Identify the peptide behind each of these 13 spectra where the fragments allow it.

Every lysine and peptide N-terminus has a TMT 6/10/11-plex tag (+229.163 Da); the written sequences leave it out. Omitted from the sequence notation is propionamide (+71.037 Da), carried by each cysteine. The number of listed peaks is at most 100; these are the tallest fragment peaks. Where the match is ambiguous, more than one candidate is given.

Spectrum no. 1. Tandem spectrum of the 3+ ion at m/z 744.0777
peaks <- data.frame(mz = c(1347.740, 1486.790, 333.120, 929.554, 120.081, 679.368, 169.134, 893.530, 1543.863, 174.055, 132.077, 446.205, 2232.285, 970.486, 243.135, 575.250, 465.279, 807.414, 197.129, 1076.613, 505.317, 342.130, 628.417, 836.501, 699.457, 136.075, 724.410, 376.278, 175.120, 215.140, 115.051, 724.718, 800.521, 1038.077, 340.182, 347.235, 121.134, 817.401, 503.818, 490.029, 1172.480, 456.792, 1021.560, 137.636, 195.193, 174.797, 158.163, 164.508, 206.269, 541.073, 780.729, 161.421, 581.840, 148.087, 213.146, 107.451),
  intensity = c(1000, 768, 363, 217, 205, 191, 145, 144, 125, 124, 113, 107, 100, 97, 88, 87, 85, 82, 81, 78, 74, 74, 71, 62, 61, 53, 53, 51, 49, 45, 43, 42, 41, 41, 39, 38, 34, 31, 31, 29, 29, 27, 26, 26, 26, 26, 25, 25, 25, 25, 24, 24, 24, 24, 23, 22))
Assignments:
- 376.28: y1
- 505.32: y2
- 679.37: y3
- 340.18: y3^2
- 807.41: y4
- 970.49: y5
- 628.42: b4
- 800.52: b6
- 929.55: b7
- 1076.61: b8
- 120.08: imm. F
- 136.08: imm. Y
Rank 1: LALTTAEFLAYQCEK (0.98)
Molecular formula: C96[13C]8H166N20[15N]2O29S; Explained intensity: 22%; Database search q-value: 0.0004; Order taken from the database: L1-T4, T5-A6, L9-A10

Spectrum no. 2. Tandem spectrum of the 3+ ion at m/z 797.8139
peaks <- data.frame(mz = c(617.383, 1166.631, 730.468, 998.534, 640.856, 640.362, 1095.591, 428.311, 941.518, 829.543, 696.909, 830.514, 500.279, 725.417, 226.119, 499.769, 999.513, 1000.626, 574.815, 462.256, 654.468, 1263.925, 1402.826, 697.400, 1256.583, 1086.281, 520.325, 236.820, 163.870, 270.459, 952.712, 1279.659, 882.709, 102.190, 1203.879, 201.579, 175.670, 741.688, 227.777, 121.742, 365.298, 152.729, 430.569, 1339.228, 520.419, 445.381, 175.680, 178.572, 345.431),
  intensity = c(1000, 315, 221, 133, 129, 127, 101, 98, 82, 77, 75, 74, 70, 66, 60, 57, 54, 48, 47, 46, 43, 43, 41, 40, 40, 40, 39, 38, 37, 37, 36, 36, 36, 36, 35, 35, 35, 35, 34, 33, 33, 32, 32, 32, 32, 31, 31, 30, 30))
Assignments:
- 520.33: y3
- 617.38: y4
- 730.47: y5
- 829.54: y6
- 428.31: b2
- 941.52: b7
- 998.53: b8
- 1095.59: b9
- 1166.63: b10
- 226.12: internal-GPA
Rank 1: VVPEGTEGPALLGLVLPSGK (0.90)
Molecular formula: C104[13C]8H189N23[15N]2O31; Explained intensity: 54%; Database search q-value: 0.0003; Order taken from the database: V1-V2, P3-E7, L11-L14, S18-K20

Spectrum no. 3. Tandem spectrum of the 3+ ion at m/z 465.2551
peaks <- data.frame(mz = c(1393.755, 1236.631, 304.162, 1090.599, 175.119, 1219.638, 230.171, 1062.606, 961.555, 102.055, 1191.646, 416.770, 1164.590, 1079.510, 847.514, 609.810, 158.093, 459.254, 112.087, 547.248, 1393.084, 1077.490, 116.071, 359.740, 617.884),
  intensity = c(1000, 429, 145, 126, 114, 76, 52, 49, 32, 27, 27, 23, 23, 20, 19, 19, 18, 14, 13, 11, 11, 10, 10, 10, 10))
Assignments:
- 175.12: y1
- 304.16: y2
- 547.25: y4
- 359.74: b2^2
- 847.51: b3
- 961.56: b4
- 1090.60: b5
- 1219.64: b6
- 158.09: y1-17
- 1062.61: a5
- 1191.65: a6
- 459.25: p-18^3
- 1393.76: p
- 102.06: imm. E
- 112.09: imm. R-17
- 230.17: whole tag
Rank 1: MKENEER (0.99)
Molecular formula: C52[13C]8H102N14[15N]2O19S; Explained intensity: 76%; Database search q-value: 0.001; Order taken from the database: M1-K2

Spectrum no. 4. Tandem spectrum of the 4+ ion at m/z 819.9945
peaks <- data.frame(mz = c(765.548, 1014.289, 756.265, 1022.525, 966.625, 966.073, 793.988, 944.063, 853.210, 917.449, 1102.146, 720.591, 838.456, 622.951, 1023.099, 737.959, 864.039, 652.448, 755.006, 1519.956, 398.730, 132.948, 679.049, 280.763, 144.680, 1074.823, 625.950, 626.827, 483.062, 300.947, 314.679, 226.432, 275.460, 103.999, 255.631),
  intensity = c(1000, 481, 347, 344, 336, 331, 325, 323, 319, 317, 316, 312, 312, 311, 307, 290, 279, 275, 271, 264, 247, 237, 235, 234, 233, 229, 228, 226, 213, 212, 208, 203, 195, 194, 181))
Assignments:
- 793.99: y10^2
- 966.07: y13^2
- 652.45: b4
- 765.55: b5
Rank 1: VPLLLPNVSALESQIEMGNIVKPK (0.60)

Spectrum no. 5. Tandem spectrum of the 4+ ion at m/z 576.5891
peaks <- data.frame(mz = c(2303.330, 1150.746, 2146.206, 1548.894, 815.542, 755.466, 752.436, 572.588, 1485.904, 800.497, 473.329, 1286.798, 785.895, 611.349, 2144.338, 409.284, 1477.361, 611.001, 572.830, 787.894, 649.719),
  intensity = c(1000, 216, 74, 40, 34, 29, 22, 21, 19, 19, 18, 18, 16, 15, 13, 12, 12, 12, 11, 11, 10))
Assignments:
- 473.33: y2
- 800.50: y5
- 1286.80: y7
- 1548.89: y9
- 752.44: b9^2
- 2303.33: p
Rank 1: LLPSDFDKEGNRPK (0.90)
Molecular formula: C95[13C]12H174N23[15N]3O29; Explained intensity: 69%; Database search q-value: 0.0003; Order taken from the database: L1-D5, F6-D7, K8-E9, G10-R12, P13-K14

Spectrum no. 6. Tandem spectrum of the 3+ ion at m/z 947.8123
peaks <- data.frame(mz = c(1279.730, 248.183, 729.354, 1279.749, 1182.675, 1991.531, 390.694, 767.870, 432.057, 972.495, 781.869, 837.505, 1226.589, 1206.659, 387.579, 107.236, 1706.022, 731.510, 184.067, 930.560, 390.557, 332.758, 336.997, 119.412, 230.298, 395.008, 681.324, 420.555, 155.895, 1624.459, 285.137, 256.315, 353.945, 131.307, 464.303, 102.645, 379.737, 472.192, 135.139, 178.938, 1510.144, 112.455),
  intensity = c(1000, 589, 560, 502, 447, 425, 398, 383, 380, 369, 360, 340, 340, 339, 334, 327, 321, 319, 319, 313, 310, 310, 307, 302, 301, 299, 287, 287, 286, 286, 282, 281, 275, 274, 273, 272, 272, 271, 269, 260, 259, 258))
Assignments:
- 837.51: y5
- 1182.68: y8
- 1279.73: y9
- 781.87: b10^2
Rank 1: FSEHFSIHCCPPFTFLNSK (0.60)

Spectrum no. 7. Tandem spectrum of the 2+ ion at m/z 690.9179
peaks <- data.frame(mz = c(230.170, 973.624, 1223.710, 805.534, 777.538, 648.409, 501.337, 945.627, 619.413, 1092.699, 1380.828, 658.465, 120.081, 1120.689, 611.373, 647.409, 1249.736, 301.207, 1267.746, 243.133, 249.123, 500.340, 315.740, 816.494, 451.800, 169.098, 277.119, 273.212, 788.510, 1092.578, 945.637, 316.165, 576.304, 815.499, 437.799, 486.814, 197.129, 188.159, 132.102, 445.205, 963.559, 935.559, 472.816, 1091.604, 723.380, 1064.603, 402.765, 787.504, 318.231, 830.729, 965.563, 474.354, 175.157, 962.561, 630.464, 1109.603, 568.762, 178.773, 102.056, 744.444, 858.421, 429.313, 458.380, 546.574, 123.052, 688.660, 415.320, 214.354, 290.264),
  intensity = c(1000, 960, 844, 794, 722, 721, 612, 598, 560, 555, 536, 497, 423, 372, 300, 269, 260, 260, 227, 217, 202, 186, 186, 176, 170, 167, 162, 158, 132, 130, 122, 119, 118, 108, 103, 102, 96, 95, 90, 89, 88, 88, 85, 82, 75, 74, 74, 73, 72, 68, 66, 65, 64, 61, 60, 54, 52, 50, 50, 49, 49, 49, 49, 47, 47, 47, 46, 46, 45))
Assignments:
- 132.10: y1
- 576.30: y5
- 301.21: b1
- 658.47: b2
- 805.53: b3
- 451.80: b4^2
- 973.62: b5
- 1120.69: b6
- 1249.74: b7
- 243.13: y2-18
- 788.51: b3-17
- 273.21: a1
- 777.54: a3
- 945.63: a5
- 1092.70: a6
- 1380.83: p
- 316.17: internal-FPA
- 445.21: internal-PAFE
- 102.06: imm. E
- 120.08: imm. F
- 230.17: whole tag
Rank 1: AKFPAFEL (0.99)
Molecular formula: C62[13C]8H107N11[15N]2O15; Explained intensity: 53%; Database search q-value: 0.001; Order taken from the database: none

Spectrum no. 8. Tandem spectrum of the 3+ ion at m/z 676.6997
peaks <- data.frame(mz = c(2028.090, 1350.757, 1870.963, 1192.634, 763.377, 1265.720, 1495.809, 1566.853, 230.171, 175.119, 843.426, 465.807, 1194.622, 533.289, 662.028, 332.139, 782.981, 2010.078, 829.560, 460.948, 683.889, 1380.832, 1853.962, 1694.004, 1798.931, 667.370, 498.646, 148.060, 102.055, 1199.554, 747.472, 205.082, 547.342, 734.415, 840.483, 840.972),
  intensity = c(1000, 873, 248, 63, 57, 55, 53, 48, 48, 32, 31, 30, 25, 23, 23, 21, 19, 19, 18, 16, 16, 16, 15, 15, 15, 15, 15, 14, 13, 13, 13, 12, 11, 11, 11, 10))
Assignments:
- 175.12: y1
- 533.29: y4
- 763.38: y6
- 1199.55: y10
- 843.43: y12^2
- 829.56: b3
- 465.81: b4^2
- 547.34: b5^2
- 1265.72: b7
- 683.89: b8^2
- 1495.81: b9
- 1566.85: b10
- 1853.96: b12
- 332.14: y2-17
- 2028.09: p
- 102.06: imm. E
- 230.17: whole tag
Rank 1: IKETYGDTEAICR (0.90)
Molecular formula: C82[13C]8H148N20[15N]2O28S; Explained intensity: 51%; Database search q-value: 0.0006; Order taken from the database: K2-E3, G6-D7, I11-C12

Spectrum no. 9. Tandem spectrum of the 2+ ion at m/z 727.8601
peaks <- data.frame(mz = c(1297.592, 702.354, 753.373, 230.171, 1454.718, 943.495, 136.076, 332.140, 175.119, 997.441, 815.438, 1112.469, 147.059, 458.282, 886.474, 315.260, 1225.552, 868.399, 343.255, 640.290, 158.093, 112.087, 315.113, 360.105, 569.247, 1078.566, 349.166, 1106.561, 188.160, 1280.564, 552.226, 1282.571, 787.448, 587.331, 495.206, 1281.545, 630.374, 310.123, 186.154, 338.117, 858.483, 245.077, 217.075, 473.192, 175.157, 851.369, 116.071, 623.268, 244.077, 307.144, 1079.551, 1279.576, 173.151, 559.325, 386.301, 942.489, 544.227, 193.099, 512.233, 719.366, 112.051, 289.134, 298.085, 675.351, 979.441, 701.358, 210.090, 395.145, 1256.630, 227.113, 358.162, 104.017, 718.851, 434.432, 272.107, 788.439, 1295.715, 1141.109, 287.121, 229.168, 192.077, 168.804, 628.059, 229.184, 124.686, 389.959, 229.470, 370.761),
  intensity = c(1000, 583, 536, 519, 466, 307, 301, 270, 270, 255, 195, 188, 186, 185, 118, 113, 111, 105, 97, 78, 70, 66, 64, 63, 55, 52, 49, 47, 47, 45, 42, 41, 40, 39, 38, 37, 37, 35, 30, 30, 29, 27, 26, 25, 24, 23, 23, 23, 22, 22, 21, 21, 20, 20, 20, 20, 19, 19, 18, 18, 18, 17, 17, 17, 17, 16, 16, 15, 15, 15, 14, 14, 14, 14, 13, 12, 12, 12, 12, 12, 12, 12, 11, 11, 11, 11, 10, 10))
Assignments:
- 175.12: y1
- 349.17: y2
- 512.23: y3
- 569.25: y4
- 640.29: y5
- 753.37: y6
- 868.40: y7
- 997.44: y8
- 1112.47: y9
- 343.26: b1
- 458.28: b2
- 587.33: b3
- 702.35: b4
- 815.44: b5
- 886.47: b6
- 943.50: b7
- 1106.56: b8
- 158.09: y1-17
- 332.14: y2-17
- 495.21: y3-17
- 552.23: y4-17
- 623.27: y5-17
- 851.37: y7-17
- 979.44: y8-18
- 315.26: a1
- 559.33: a3
- 858.48: a6
- 1078.57: a8
- 718.85: p-18^2
- 1454.72: p
- 245.08: internal-DE
- 310.12: internal-YC-28
- 338.12: internal-YC
- 358.16: internal-EDL
- 360.11: internal-DED
- 473.19: internal-DEDL
- 112.09: imm. R-17
- 136.08: imm. Y
- 230.17: whole tag
Rank 1: LDEDLAGYCR (0.99)
Molecular formula: C59[13C]4H100N15[15N]O21S; Explained intensity: 71%; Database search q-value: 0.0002; Order taken from the database: none

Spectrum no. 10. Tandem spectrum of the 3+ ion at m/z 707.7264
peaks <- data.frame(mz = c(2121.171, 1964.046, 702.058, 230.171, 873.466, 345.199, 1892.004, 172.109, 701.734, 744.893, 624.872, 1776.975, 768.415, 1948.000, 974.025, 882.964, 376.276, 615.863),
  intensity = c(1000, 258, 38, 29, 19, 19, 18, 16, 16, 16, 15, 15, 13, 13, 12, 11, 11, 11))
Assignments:
- 376.28: y1
- 624.87: y6^2
- 768.42: y9^2
- 1776.98: y11
- 345.20: b1
- 873.47: b6
- 615.86: b7^2
- 744.89: b9^2
- 701.73: p-18^3
- 702.06: p-17^3
- 2121.17: p
- 230.17: whole tag
Rank 1: DLQSAEKEEQEK (0.90)
Molecular formula: C82[13C]12H156N19[15N]3O32; Explained intensity: 79%; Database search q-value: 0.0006; Order taken from the database: L2-Q3, S4-E6, Q10-E11

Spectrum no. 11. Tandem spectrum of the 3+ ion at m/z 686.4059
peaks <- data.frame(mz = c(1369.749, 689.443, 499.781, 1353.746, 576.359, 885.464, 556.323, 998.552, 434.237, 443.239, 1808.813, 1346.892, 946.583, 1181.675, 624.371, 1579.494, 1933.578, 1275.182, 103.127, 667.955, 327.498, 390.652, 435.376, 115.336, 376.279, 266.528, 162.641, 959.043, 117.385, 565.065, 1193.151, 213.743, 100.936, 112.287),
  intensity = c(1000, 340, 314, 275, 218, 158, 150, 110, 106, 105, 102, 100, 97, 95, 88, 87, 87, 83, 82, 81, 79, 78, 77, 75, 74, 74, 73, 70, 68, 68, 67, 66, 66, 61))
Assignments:
- 376.28: y1
- 576.36: y3
- 689.44: y4
- 946.58: y7
- 885.46: b7
- 998.55: b8
Rank 1: SAGPQSQLLASVIAEK (0.90)
Molecular formula: C85[13C]8H159N21[15N]2O28; Explained intensity: 21%; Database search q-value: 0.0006; Order taken from the database: S1-Q7, A10-V12, A14-E15

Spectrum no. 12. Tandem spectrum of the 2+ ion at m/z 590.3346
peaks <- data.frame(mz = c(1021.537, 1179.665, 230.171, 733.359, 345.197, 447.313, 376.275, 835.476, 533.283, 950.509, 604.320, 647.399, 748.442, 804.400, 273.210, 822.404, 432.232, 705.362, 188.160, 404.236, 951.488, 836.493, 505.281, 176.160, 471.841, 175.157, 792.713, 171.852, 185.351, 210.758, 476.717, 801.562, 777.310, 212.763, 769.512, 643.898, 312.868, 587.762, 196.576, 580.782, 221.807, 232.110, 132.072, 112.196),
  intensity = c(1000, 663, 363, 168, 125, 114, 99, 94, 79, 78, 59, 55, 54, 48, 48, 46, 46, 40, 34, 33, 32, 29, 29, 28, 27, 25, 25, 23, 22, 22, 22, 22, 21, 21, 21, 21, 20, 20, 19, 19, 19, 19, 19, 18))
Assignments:
- 376.28: y1
- 447.31: y2
- 647.40: y4
- 748.44: y5
- 835.48: y6
- 345.20: b1
- 432.23: b2
- 533.28: b3
- 604.32: b4
- 733.36: b5
- 804.40: b6
- 404.24: a2
- 505.28: a3
- 705.36: a5
- 1179.67: p
- 230.17: whole tag
Rank 1: DSTAEAK (0.99)
Molecular formula: C44[13C]8H88N10[15N]2O18; Explained intensity: 55%; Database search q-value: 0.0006; Order taken from the database: none

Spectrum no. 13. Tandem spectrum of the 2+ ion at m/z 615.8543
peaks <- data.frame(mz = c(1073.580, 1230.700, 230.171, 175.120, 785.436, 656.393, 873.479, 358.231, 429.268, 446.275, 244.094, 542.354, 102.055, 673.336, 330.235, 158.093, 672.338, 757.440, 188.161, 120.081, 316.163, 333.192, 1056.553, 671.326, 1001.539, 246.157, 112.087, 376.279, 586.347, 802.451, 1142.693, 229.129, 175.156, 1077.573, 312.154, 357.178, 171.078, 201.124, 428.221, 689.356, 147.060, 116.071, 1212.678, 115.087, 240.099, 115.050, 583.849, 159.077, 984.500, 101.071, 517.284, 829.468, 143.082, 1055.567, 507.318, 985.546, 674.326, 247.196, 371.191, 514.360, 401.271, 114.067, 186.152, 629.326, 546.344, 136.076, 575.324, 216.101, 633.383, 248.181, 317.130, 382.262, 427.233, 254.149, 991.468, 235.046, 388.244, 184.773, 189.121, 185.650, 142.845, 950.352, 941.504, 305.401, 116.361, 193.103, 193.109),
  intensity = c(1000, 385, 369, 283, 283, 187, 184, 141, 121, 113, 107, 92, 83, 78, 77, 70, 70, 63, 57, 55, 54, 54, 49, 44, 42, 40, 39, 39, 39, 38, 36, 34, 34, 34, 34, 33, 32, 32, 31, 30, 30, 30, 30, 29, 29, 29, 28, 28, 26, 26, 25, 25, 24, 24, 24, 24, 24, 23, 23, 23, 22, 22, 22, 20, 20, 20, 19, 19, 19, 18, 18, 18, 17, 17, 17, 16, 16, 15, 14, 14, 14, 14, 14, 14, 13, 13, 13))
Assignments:
- 175.12: y1
- 246.16: y2
- 333.19: y3
- 446.28: y4
- 575.32: y5
- 689.36: y6
- 802.45: y7
- 873.48: y8
- 358.23: b1
- 429.27: b2
- 542.35: b3
- 656.39: b4
- 785.44: b5
- 985.55: b7
- 158.09: y1-17
- 229.13: y2-17
- 316.16: y3-17
- 672.34: y6-17
- 330.24: a1
- 401.27: a2
- 514.36: a3
- 757.44: a5
- 1230.70: p
- 357.18: internal-LNE
- 101.07: imm. Q
- 102.06: imm. E
- 112.09: imm. R-17
- 230.17: whole tag
Rank 1: QALNEISAR (0.99)
Molecular formula: C49[13C]4H92N15[15N]O17; Explained intensity: 53%; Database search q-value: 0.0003; Order taken from the database: none

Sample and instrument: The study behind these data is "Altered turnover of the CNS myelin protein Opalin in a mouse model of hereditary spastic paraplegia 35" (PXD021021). The biological material was derived from Mus musculus. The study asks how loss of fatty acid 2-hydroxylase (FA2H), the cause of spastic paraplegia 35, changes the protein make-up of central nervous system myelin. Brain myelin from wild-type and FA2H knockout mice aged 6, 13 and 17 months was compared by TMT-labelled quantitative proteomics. Proteolysis was carried out with trypsin. Recorded on LTQ Orbitrap Velos. Note that fragments of known charge are reported as if singly charged.